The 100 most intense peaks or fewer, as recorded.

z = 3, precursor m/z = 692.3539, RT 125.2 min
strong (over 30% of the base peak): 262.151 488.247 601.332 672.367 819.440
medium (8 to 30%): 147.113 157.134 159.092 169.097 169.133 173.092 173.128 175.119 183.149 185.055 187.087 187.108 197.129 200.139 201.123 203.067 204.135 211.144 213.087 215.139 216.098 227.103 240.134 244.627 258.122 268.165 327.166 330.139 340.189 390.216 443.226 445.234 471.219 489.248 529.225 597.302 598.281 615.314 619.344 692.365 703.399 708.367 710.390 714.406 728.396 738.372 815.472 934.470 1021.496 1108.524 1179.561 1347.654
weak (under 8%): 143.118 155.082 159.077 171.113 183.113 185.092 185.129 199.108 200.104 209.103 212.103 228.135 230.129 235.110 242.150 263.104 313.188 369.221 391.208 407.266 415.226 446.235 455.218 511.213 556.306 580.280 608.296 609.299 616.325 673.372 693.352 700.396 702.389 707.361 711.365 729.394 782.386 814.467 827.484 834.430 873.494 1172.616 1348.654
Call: ATITNNIPAASSDFALPESR
P(correct): 99%
Molecular formula: C89H143N25O32; Calculated monoisotopic mass: 2074.0331 Da; Error: +3.3 ppm; Explained intensity: 49%; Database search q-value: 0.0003; Protein match: Signal recognition particle subunit SRP72 (srpa-72, P91240); Location: 258-277; Species: Caenorhabditis elegans; Neutral mass: 2074.040 Da; Residues whose order the peaks leave open: A1-T2, I3-N6, P8-A9, P17-E18
Peak labels: 175.119: y1+ | 262.151: y2+ | 488.247: y4+ | 244.627: y4++ | 601.332: y5+ | 672.367: y6+ | 819.440: y7+ | 934.470: y8+ | 1021.496: y9+ | 1108.524: y10+ | 1179.561: y11+ | 1347.654: y13+ | 173.092: b2+ | 615.314: b6+ | 728.396: b7+ | 471.219: y4-NH3+ | 155.082: b2-H2O+ | 268.165: b3-H2O+ | 597.302: b6-H2O+ | 598.281: b6-NH3+ | 710.390: b7-H2O+ | 711.365: b7-NH3+ | 700.396: a7+ | 240.134: internal PAA | 327.166: internal PAAS | 330.139: internal TNN | 340.189: internal LPE | 443.226: internal ITNN | 529.225: internal PAASSD | 489.248: y4+ M+1 | 673.372: y6+ M+1 | 729.394: b7+ M+1 | 1348.654: y13+ M+1
Probably mixed in: AHVHYVVTEYGIAQLWGK [z=3] - 147.113: y1+ | 204.135: y2+ | 209.103: b2+ | 390.216: y3+ | 445.234: b4+ | 608.296: b5+ | 702.389: y6+ | 707.361: b6+

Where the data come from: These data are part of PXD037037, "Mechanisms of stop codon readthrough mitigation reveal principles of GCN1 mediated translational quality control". Organisms in this study: Caenorhabditis elegans and Homo sapiens. The enzyme used for digestion was trypsin. The peptide ions were fragmented by HCD; the mass spectrometer was Q Exactive HF.